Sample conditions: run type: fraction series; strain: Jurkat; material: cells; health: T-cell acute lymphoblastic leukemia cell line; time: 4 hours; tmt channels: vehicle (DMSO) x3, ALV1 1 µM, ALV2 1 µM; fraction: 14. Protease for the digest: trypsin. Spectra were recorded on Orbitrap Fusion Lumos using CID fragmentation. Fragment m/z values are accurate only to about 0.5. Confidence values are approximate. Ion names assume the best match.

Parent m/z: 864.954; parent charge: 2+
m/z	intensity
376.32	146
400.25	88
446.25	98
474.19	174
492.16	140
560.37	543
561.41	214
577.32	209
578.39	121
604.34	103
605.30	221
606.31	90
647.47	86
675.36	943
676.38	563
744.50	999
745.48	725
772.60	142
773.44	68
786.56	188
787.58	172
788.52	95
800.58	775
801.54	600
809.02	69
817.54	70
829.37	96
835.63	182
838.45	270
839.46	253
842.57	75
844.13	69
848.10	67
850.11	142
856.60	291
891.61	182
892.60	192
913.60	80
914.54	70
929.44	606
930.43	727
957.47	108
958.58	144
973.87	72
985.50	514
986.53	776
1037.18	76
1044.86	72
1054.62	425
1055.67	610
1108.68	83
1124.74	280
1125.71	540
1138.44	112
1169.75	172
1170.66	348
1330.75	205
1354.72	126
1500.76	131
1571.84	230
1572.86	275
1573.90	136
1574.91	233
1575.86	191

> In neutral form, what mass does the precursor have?
Result 1727.893 Da; calc: (m/z − 1.00728) × 2.

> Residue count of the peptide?
The peptide is 11 residues long.

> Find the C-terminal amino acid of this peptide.
Lysine, symbol K.

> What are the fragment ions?
376.32 y1, 400.25 b2, 446.25 y6++ or y2-NH3, 560.37 y3 or b3, 647.47 y4, 675.36 b4, 744.50 y5, 838.45 b5, 891.61 y6, 957.47 a6, 985.50 b6, 1054.62 y7, 1169.75 y8 or b8

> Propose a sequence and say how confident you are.
#1 (tmt)-GIC(cam)DYFPSPSK(tmt) - 0.99